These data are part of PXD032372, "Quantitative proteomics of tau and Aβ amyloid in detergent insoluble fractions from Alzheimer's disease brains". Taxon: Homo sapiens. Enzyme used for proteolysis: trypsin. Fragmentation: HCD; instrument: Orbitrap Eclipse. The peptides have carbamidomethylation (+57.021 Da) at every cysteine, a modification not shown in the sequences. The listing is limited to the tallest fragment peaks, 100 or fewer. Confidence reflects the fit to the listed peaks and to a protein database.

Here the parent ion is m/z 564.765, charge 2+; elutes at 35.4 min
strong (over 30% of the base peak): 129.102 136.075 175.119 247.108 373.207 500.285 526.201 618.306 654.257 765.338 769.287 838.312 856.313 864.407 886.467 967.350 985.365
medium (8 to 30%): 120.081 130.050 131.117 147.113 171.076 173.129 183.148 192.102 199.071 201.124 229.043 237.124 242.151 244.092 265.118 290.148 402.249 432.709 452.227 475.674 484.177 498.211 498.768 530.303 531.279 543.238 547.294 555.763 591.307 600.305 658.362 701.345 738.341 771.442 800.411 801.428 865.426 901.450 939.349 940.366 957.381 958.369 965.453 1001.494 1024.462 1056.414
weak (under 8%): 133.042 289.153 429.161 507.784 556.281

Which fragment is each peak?
136.075 is imm. Y, 373.207 is y3, 765.338 is y7, 864.407 is y8, 129.102 is y1-18, 247.108 is b2-18, 618.306 is y6, 237.124 is a2, 800.411 is y8-64, 965.453 is y9, 701.345 is y7-64, 147.113 is y1, 432.709 is y8^2, 265.118 is b2, 531.279 is y5, 555.763 is parent-18^2, 600.305 is y6-18

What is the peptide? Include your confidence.
YTVM[Oxidation]SGTPEK (very strong, 99%)

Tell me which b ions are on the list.
b2.

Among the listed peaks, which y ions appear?
y1, y3, y5, y6, y7, y8 and y9.

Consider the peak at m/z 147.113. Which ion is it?
The m/z 147.113 peak is y1, meaning the last residue (K), charge 1+.